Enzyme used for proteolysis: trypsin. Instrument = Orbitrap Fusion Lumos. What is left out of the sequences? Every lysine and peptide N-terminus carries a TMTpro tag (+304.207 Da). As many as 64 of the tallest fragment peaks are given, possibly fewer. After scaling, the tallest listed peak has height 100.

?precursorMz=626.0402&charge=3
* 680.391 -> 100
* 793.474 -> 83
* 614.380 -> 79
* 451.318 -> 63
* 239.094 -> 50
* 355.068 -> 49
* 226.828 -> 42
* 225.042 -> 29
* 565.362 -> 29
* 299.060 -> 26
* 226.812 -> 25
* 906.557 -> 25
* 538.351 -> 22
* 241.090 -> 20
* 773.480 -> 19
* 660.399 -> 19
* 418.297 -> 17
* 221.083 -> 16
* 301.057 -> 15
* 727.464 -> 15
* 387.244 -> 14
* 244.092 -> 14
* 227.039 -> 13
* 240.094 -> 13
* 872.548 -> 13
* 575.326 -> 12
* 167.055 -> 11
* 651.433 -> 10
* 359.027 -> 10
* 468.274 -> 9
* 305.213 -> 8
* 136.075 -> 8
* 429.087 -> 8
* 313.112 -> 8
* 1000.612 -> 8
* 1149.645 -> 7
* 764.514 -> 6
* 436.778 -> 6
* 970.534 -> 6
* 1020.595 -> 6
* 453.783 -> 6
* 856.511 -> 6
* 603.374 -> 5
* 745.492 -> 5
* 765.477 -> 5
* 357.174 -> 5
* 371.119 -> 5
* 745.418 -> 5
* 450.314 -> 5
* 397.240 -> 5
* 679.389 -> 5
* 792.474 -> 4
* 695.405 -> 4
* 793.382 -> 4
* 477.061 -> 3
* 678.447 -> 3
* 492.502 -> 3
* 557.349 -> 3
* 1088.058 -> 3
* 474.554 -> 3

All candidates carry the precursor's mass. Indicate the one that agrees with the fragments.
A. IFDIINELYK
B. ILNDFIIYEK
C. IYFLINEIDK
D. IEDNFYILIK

Option A: IFDIINELYK. b and y ions with a match: 11 for A, 4 for B, 2 for C and 2 for D.

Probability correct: 99%
Ions assigned:
imm(Y): 136.075
internal NE: 244.092
tag ion: 305.213
internal INE: 357.174
b1: 418.297
y1: 451.318
b2: 565.362
y2: 614.380
b3: 680.391
y3: 727.464
a4: 765.477
b4: 793.474
y4: 856.511
b5: 906.557
b6: 1020.595
b7: 1149.645
Looks chimeric with: GLQGLVQILISK, 3+, precursor 626.41. Ions: y2 538.351, b3 603.374, y3 651.433, b4 660.399, y4 764.514, b5 773.480, b6 872.548, b7 1000.612